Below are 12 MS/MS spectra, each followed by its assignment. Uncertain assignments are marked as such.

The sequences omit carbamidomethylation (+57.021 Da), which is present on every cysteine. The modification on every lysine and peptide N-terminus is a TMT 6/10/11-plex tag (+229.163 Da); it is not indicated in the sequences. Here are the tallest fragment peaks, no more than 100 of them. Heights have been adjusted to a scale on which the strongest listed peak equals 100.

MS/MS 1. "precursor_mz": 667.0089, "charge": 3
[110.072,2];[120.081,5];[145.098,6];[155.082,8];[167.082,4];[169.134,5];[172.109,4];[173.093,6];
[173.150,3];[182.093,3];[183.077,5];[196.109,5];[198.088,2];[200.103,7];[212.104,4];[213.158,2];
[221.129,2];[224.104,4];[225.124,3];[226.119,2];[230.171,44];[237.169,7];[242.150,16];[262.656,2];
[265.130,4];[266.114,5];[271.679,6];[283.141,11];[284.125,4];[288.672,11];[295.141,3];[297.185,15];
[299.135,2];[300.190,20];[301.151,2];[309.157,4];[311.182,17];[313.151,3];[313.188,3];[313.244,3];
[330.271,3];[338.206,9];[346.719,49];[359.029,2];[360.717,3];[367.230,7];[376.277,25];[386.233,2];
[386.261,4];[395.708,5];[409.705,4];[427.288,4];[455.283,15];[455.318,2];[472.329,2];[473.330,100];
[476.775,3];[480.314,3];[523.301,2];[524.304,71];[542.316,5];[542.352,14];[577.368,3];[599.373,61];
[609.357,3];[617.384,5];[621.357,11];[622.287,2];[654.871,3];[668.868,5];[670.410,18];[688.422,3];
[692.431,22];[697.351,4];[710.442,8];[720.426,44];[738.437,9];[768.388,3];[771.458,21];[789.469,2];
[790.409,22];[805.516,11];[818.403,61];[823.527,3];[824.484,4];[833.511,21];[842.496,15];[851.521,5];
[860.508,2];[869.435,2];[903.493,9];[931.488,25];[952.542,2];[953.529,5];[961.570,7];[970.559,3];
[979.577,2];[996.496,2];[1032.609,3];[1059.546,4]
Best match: PQS[+79.9663]PVIQATAGS[+79.9663]PK
Probability correct: 99%
Chemical formula: C76[13C]8H143N19[15N]2O30P2; Bond coverage: 10 of 13; Protein: Brefeldin A-inhibited guanine nucleotide-exchange protein 2 (Arfgef2, A2A5R2); Location: 216-229; Protein's organism: Mus musculus
Peak assignments: {"int. AT-CO": 145.098, "int. AT-H2O": 155.082, "int. QA-CO": 172.109, "int. AT": 173.093, "int. QA": 200.103, "int. VI": 213.158, "tag ion": 230.171, "y2++": 237.169, "int. IQ": 242.150, "y3-H3PO4++": 271.679, "int. QAT-H2O": 283.141, "y4-H3PO4++": 300.190, "int. QAT": 301.151, "int. IQA": 313.188, "y1": 376.277, "y6-H3PO4++": 386.233, "a2": 427.288, "b2": 455.283, "y2-H2O": 455.318, "y2": 473.330, "b3-H3PO4": 524.304, "y3-H3PO4": 542.352, "y4-H3PO4": 599.373, "b4-H3PO4": 621.357, "b3": 622.287, "y5-H3PO4": 670.410, "y4": 697.351, "b5-H3PO4": 720.426, "y5": 768.388, "y6-H3PO4": 771.458, "a5": 790.409, "b5": 818.403, "b6-H3PO4": 833.511, "y7-H3PO4": 842.496, "y6": 869.435, "a6": 903.493, "b6": 931.488, "b7-H3PO4": 961.570, "y8-H3PO4": 970.559, "b8-H3PO4": 1032.609, "b7": 1059.546}

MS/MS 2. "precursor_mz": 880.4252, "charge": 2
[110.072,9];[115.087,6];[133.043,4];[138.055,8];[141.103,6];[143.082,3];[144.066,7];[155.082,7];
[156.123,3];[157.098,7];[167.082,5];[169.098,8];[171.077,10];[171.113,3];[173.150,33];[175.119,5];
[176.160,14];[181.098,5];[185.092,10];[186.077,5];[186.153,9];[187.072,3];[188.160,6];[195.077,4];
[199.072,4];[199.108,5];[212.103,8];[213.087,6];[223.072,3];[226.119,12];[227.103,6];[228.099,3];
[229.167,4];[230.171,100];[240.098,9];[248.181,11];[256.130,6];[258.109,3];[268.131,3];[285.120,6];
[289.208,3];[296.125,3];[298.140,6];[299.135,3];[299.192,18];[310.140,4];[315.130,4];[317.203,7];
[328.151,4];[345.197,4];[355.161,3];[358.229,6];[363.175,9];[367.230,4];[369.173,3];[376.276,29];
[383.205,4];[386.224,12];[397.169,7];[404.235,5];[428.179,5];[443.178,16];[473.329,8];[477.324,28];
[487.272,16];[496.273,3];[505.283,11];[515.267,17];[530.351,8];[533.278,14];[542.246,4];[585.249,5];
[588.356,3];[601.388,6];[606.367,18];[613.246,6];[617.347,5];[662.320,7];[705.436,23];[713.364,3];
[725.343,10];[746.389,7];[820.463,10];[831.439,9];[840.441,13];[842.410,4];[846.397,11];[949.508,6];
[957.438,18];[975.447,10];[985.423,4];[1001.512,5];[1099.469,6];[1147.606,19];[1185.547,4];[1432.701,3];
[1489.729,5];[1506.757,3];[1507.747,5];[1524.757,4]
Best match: S[+79.9663]SEPTEDVETK
Probability correct: 65%
Other candidates: SS[+79.9663]EPTEDVETK [25%]; SSEPT[+79.9663]EDVETK [10%]
Peak assignments under the best match: {"tag ion": 230.171, "int. EPT-H2O": 310.140, "int. EPT": 328.151, "a1": 369.173, "y1": 376.276, "b2-H3PO4": 386.224, "b1": 397.169, "int. PTED": 443.178, "y2": 477.324, "b3-H3PO4": 515.267, "int. PTEDV": 542.246, "a3": 585.249, "y3-H2O": 588.356, "y3": 606.367, "b3": 613.246, "y4": 705.436, "b5-H3PO4": 713.364, "y5": 820.463, "p-H3PO4++": 831.439, "b6-H3PO4": 842.410, "y6": 949.508, "b7-H3PO4": 957.438, "y8": 1147.606, "b9-H3PO4": 1185.547}

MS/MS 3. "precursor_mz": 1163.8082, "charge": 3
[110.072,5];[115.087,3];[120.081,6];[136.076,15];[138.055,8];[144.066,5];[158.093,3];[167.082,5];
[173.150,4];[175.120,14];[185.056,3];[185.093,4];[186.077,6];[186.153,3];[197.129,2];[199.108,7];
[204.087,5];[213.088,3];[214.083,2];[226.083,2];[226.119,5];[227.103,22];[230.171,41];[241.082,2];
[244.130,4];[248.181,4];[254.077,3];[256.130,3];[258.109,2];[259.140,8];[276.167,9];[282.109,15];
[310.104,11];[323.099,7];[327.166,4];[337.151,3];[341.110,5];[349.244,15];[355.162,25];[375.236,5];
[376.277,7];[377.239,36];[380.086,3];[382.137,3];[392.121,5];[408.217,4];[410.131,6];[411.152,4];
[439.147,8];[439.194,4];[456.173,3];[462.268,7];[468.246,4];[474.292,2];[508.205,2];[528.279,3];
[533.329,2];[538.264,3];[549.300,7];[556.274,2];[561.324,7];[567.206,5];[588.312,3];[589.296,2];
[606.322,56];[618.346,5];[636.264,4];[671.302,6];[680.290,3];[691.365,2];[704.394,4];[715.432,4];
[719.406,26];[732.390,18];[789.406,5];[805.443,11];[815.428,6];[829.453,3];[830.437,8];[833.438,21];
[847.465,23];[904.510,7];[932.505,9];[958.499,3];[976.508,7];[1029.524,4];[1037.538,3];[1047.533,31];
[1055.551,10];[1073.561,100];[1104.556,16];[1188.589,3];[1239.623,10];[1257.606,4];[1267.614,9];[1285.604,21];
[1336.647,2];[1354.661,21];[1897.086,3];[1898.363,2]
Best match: FPSGNTVDGYS[+79.9663]SSDS[+79.9663]FPS[+79.9663]DPEQIGSSVTR
Probability correct: 85%
Other candidates: FPSGNTVDGYSSS[+79.9663]DS[+79.9663]FPS[+79.9663]DPEQIGSSVTR [10%]; FPSGNTVDGYSS[+79.9663]SDS[+79.9663]FPS[+79.9663]DPEQIGSSVTR [5%]
Chemical formula: C136[13C]4H213N35[15N]O62P3; Bond coverage: 21 of 28; Protein: RalBP1-associated Eps domain-containing protein 1 (Reps1, O54916); Location: 503-531; Protein's organism: Mus musculus
Peak assignments under the best match: {"imm(F)": 120.081, "imm(Y)": 136.076, "y1-NH3": 158.093, "int. PS-H2O": 167.082, "y1": 175.120, "int. PS": 185.093, "int. PE-CO": 199.108, "int. DP": 213.088, "int. PE": 227.103, "tag ion": 230.171, "int. EQ": 258.109, "y2-NH3": 259.140, "y2": 276.167, "int. PEQ-H2O": 337.151, "a1": 349.244, "int. PEQ": 355.162, "y3": 375.236, "b1": 377.239, "int. PS[+79.9663]D": 380.086, "y4": 462.268, "int. PEQI": 468.246, "b2": 474.292, "y10-H2O++": 528.279, "a3": 533.329, "y5": 549.300, "int. PSGNTV": 556.274, "b3": 561.324, "y6-H2O": 588.312, "y6-NH3": 589.296, "y6": 606.322, "b4": 618.346, "a5": 704.394, "y7": 719.406, "b5": 732.390, "a6": 805.443, "b6-H2O": 815.428, "y8-H2O": 829.453, "y8-NH3": 830.437, "b6": 833.438, "y8": 847.465, "a7": 904.510, "b7": 932.505, "y9-H2O": 958.499, "y9": 976.508, "b8-H2O": 1029.524, "b8": 1047.533, "y10-H2O": 1055.551, "y10": 1073.561, "b9": 1104.556, "y11": 1188.589, "a10": 1239.623, "y12-H3PO4": 1257.606, "b10": 1267.614, "b11-H3PO4": 1336.647, "y13-H3PO4": 1354.661}

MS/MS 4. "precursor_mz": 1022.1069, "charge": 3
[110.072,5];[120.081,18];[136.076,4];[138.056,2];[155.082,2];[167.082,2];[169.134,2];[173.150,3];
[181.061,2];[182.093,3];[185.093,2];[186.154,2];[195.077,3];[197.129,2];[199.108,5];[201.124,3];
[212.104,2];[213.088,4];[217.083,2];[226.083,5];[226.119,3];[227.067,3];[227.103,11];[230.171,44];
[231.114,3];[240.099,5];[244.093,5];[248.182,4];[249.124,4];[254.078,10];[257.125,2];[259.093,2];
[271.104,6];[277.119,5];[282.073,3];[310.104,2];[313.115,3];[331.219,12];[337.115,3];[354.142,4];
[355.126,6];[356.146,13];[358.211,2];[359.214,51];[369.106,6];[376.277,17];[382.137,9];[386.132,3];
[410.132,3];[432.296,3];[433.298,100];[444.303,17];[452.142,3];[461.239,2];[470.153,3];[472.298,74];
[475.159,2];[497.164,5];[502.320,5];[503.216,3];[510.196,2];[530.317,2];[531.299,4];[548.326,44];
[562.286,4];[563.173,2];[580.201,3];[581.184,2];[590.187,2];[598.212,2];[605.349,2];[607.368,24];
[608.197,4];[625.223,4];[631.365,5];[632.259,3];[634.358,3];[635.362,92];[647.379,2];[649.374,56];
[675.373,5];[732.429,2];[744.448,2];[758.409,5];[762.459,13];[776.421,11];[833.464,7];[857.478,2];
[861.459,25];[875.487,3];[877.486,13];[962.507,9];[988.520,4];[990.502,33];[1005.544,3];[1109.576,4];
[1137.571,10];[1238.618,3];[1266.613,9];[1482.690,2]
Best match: no confident match

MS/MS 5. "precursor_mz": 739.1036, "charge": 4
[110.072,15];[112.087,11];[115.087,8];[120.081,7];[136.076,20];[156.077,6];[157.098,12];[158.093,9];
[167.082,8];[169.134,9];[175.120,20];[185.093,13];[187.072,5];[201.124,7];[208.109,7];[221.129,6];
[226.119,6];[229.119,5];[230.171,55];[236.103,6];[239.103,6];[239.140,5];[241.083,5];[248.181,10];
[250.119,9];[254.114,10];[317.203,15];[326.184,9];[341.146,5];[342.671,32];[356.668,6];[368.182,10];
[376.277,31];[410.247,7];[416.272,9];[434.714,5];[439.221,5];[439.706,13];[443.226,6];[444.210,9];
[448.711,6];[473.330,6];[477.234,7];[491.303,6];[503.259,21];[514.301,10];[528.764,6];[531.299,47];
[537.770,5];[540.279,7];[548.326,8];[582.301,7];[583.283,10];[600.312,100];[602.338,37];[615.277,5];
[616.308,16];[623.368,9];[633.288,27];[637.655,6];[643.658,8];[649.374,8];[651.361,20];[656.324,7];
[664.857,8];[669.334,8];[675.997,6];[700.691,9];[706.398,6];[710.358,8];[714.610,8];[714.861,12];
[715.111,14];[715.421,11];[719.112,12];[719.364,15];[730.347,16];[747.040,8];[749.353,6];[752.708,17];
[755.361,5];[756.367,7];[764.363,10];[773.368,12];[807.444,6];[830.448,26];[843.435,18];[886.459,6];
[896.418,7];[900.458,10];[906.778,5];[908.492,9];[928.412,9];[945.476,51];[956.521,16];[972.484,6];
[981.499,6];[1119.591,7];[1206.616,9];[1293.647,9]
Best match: SVDALDDINRPGSTESGRSS[+79.9663]PPSSGR
Probability correct: 85%
Other candidates: SVDALDDINRPGSTESGRS[+79.9663]SPPSSGR [10%]
Chemical formula: C113[13C]4H195N37[15N]O49P; Bond coverage: 14 of 25; Protein: Lipolysis-stimulated lipoprotein receptor (Lsr, Q99KG5); Location: 436-461; Protein's organism: Mus musculus
Peak assignments under the best match: {"imm(R-NH3)": 112.087, "y1-NH3": 158.093, "y1": 175.120, "tag ion": 230.171, "b1": 317.203, "b2": 416.272, "y5": 503.259, "y11-H3PO4++": 528.764, "b3": 531.299, "y6-H2O": 582.301, "y6-NH3": 583.283, "y6": 600.312, "b4": 602.338, "b10++": 664.857, "y7-H3PO4": 669.334, "b18+++": 700.691, "p-H3PO4++++": 714.610, "p-H3PO4++++ iso1": 714.861, "p-H3PO4++++ iso2": 715.111, "b5": 715.421, "y8-H3PO4": 756.367, "y16-H3PO4++": 764.363, "b6": 830.448, "b15++": 900.458, "b7": 945.476, "b17++": 972.484}

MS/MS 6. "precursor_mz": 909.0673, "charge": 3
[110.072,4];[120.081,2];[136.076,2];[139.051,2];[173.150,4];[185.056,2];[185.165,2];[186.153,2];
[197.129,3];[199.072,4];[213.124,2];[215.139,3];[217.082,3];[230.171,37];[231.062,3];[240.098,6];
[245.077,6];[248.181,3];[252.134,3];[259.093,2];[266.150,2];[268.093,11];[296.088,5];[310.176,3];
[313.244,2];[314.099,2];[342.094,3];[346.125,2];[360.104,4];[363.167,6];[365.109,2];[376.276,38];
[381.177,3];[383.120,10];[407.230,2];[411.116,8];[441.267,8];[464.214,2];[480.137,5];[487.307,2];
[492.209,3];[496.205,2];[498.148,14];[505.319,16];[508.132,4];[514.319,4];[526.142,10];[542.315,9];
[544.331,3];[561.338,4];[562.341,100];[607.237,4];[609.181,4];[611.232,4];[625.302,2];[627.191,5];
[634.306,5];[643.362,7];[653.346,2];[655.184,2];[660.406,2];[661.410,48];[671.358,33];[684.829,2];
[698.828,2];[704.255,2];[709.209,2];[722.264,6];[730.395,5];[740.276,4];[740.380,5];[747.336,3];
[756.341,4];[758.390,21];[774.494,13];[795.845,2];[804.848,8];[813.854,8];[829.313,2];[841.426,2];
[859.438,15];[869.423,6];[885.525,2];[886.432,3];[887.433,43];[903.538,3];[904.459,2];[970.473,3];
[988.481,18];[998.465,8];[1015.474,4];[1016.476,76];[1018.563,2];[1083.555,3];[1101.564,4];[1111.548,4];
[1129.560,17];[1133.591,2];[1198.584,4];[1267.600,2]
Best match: PNTESEEIS[+79.9663]S[+79.9663]EDDELVGEK
Probability correct: 99%
Chemical formula: C101[13C]8H177N23[15N]2O51P2; Bond coverage: 15 of 18; Protein: Protein AATF (Aatf, Q9JKX4); Location: 279-297; Protein's organism: Mus musculus
Peak assignments: {"int. ES-H2O": 199.072, "int. ES": 217.082, "tag ion": 230.171, "int. DD": 231.062, "int. ED": 245.077, "int. EE": 259.093, "int. EDD-H2O": 342.094, "int. ESE": 346.125, "int. EDD": 360.104, "y1": 376.276, "b2": 441.267, "y2-H2O": 487.307, "y2": 505.319, "a3": 514.319, "b3": 542.315, "y3-H2O": 544.331, "y3": 562.341, "a4": 643.362, "b4-H2O": 653.346, "y4": 661.410, "b4": 671.358, "a5": 730.395, "b5-H2O": 740.380, "b5": 758.390, "y5": 774.494, "a6": 859.438, "b6-H2O": 869.423, "y6-H2O": 885.525, "b6": 887.433, "y6": 903.538, "a7": 988.481, "b7-H2O": 998.465, "b7": 1016.476, "y7": 1018.563, "a8": 1101.564, "b8-H2O": 1111.548, "b8": 1129.560, "y8": 1133.591, "b9-H3PO4": 1198.584}

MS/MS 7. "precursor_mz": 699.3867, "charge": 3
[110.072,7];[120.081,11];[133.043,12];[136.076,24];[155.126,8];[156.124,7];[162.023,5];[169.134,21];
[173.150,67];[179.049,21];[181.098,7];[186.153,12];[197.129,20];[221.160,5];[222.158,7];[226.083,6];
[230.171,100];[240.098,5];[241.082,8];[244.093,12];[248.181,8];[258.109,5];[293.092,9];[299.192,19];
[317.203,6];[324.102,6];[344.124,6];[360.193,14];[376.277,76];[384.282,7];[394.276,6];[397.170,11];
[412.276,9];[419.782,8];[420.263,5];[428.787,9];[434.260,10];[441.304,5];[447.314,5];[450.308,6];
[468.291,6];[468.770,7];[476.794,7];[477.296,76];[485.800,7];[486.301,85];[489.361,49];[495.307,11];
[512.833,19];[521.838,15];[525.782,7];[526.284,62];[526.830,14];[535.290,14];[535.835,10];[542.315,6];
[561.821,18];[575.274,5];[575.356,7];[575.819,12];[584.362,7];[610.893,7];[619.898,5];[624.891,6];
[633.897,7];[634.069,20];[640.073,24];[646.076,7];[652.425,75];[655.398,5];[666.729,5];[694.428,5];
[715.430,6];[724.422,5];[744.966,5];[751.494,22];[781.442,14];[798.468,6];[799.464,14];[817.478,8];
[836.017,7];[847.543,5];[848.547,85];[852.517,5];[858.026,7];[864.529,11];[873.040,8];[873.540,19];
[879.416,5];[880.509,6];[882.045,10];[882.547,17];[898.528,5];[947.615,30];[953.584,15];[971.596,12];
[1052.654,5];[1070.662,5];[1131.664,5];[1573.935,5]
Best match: S[+79.9663]IKS[+79.9663]DVPVYLK
Probability correct: 99%
Chemical formula: C82[13C]12H159N16[15N]3O29P2; Bond coverage: 8 of 10; Protein: Centrosomal protein of 170 kDa (Cep170, Q6A065); Location: 355-365; Protein's organism: Mus musculus
Peak assignments: {"imm(Y)": 136.076, "tag ion": 230.171, "int. PVY": 360.193, "y1": 376.277, "b1": 397.170, "b2-H3PO4": 412.276, "b3++": 434.260, "b4-H3PO4++": 468.770, "y2": 489.361, "b5-H3PO4++": 526.284, "b5++": 575.274, "b6-H3PO4++": 575.819, "y3": 652.425, "p-H3PO4+++": 666.729, "y9-H3PO4++": 744.966, "y4": 751.494, "y5": 848.547, "y6": 947.615, "y8-H3PO4": 1131.664}

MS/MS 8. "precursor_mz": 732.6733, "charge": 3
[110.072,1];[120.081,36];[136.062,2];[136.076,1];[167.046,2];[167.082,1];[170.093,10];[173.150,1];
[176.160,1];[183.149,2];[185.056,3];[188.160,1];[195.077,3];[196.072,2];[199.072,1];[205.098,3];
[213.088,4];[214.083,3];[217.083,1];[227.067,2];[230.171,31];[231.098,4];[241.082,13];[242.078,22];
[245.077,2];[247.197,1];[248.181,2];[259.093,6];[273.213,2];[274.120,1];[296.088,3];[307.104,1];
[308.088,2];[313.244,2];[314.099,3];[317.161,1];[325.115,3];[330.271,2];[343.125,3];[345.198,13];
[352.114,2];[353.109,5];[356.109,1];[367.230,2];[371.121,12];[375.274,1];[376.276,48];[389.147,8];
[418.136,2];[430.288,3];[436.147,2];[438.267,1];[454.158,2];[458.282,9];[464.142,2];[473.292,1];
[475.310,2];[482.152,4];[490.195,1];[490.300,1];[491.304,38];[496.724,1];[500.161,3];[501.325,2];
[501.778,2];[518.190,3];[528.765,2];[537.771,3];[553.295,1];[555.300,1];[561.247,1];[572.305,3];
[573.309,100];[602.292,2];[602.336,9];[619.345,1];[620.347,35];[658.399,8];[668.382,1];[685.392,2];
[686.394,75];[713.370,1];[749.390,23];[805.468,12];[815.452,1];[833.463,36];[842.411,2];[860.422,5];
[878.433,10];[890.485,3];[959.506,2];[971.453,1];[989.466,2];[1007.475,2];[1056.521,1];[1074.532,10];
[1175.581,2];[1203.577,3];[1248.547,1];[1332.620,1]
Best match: no confident match

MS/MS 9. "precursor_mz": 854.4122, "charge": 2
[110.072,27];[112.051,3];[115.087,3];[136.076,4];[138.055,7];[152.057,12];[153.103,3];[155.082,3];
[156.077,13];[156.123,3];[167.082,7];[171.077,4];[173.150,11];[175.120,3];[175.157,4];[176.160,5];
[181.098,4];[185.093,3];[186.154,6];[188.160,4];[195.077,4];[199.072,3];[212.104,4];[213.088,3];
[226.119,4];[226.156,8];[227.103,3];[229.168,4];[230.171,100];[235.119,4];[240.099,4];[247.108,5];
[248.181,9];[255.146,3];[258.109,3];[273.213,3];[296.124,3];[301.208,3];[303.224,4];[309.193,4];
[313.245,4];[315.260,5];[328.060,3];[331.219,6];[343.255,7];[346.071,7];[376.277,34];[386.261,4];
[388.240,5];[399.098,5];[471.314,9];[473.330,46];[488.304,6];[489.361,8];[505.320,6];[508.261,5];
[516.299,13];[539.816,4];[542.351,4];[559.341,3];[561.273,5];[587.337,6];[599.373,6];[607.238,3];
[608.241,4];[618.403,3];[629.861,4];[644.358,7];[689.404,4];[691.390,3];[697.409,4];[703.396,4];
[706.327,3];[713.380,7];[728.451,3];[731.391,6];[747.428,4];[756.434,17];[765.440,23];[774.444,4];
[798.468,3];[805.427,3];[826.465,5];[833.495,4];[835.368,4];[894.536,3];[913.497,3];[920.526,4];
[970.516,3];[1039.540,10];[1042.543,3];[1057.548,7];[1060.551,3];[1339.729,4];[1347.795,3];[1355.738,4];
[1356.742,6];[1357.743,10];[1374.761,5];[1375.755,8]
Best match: TGQAGSLS[+79.9663]GS[+79.9663]PK
Probability correct: 80%
Other candidates: TGQAGS[+79.9663]LSGS[+79.9663]PK [15%]
Peak assignments under the best match: {"tag ion": 230.171, "a1": 303.224, "b1": 331.219, "y1": 376.277, "b2": 388.240, "y2": 473.330, "a3": 488.304, "b3": 516.299, "y3-H3PO4": 542.351, "a4": 559.341, "b4": 587.337, "y4-H3PO4": 599.373, "b5": 644.358, "a6": 703.396, "b6-H2O": 713.380, "b6": 731.391, "p-H3PO4++": 805.427, "b7-H2O": 826.465, "b8-H3PO4": 913.497, "b9-H3PO4": 970.516}

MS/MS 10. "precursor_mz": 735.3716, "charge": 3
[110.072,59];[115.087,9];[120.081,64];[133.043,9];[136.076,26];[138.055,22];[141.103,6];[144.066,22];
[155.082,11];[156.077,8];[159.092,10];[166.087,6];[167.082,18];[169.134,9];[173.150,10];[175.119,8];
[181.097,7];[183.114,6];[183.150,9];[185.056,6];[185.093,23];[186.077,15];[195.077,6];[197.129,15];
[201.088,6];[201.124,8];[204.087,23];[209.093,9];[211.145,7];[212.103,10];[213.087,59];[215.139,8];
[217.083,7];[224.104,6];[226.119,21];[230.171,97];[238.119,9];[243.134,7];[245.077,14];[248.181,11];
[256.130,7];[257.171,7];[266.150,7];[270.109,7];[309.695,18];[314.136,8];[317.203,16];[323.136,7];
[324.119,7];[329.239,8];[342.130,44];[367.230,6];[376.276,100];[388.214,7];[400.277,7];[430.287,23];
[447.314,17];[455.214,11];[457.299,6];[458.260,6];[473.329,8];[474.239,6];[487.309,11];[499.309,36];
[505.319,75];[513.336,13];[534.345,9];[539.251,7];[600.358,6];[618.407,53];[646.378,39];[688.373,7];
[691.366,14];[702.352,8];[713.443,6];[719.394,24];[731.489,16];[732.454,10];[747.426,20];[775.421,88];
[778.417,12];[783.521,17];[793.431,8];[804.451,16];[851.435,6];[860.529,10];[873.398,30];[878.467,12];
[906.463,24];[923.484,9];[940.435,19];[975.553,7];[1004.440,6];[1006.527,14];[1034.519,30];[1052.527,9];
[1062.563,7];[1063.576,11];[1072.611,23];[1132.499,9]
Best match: SLS[+79.9663]FEMQPDELLEK
Probability correct: 99%
Chemical formula: C89[13C]8H157N18[15N]2O33PS; Bond coverage: 11 of 13; Protein: Influenza virus NS1A-binding protein homolog (Ivns1abp, Q920Q8); Location: 336-349; Protein's organism: Mus musculus
Peak assignments: {"imm(F)": 120.081, "tag ion": 230.171, "b1": 317.203, "int. PDE-H2O": 324.119, "int. PDE": 342.130, "y1": 376.276, "b2": 430.287, "int. PDEL": 455.214, "y2-H2O": 487.309, "b3-H3PO4": 499.309, "y2": 505.319, "y3": 618.407, "b4-H3PO4": 646.378, "y4": 731.489, "b5-H3PO4": 775.421, "y5": 860.529, "b5": 873.398, "b6-H3PO4": 906.463, "y6": 975.553, "b6": 1004.440, "b7-H3PO4": 1034.519, "y7": 1072.611, "b7": 1132.499}

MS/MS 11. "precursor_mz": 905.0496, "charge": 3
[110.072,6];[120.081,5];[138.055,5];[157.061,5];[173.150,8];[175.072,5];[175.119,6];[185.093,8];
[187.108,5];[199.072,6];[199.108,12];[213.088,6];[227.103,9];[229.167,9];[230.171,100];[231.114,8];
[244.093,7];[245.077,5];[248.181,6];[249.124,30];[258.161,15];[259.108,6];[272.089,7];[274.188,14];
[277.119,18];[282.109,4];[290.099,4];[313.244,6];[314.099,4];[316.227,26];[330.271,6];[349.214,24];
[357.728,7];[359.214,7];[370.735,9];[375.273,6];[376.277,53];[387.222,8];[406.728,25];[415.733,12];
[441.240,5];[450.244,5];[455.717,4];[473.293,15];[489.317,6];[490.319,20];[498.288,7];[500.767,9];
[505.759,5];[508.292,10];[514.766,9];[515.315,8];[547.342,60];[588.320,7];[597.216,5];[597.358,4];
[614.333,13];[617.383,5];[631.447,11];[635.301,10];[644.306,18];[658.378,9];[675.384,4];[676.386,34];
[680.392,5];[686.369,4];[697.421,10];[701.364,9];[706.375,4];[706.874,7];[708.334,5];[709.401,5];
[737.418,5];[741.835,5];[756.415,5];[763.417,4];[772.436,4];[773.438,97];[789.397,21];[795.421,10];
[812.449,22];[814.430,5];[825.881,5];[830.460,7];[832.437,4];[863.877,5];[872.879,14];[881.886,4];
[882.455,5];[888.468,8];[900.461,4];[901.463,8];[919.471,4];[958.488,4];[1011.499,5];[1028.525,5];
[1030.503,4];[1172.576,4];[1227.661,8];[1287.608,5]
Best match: ERVT[+79.9663]DSESGDS[+79.9663]SGEDPEGNK
Probability correct: 45%
Other candidates: ERVT[+79.9663]DSESGDSS[+79.9663]GEDPEGNK [40%]; ERVTDS[+79.9663]ESGDS[+79.9663]SGEDPEGNK [5%]; ERVTDS[+79.9663]ESGDSS[+79.9663]GEDPEGNK [5%]
Protein: Protein capicua homolog (Cic, Q924A2); Location: 1376-1395; Protein's organism: Mus musculus
Peak assignments under the best match: {"int. DP-CO": 185.093, "int. PE-CO": 199.108, "int. DP": 213.088, "int. PE": 227.103, "tag ion": 230.171, "int. ED": 245.077, "b2++": 258.161, "b4-H3PO4++": 349.214, "b1": 359.214, "y1": 376.277, "y5++": 387.222, "b5-H3PO4++": 406.728, "b6-H3PO4++": 450.244, "b5++": 455.717, "y2-NH3": 473.293, "y2": 490.319, "b2-NH3": 498.288, "b7-H3PO4++": 514.766, "b2": 515.315, "y3": 547.342, "b3-NH3": 597.358, "b10-H3PO4++": 644.306, "y4-H2O": 658.378, "y4": 676.386, "b4-H3PO4": 697.421, "y5-NH3": 756.415, "y5": 773.438, "b5-H3PO4": 812.449, "y6": 888.468, "b7-H3PO4": 1028.525, "b9-H3PO4": 1172.576, "b10-H3PO4": 1287.608}

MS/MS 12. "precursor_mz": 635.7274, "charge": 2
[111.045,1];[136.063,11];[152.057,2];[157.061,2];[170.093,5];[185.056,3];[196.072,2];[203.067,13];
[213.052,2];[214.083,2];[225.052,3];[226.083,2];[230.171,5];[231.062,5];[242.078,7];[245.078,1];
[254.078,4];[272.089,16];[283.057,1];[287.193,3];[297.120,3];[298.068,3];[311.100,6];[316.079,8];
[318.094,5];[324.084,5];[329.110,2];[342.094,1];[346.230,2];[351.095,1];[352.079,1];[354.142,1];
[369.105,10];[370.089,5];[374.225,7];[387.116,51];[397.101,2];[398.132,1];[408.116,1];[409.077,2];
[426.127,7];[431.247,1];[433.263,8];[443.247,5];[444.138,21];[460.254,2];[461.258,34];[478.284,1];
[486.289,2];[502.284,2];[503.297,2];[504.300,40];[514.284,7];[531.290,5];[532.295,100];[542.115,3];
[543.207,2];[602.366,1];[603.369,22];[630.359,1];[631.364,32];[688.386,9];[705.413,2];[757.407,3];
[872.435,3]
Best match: GSSAVGS[+79.9663]DS[+79.9663]D
Probability correct: 99%
Chemical formula: C40[13C]4H74N11[15N]O27P2; Bond coverage: 6 of 9; Protein: Integrator complex subunit 3 (Ints3, Q7TPD0); Location: 1032-1041; Protein's organism: Mus musculus
Peak assignments: {"y2-H3PO4": 203.067, "tag ion": 230.171, "b1": 287.193, "y3-H3PO4": 318.094, "a2": 346.230, "b2": 374.225, "a3": 433.263, "b3-H2O": 443.247, "b3": 461.258, "a4": 504.300, "b4-H2O": 514.284, "b4": 532.295, "y5-H3PO4": 542.115, "a5": 603.369, "b5": 631.364, "b6": 688.386, "b7-H3PO4": 757.407, "b8-H3PO4": 872.435}

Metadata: The sample derives from Mus musculus.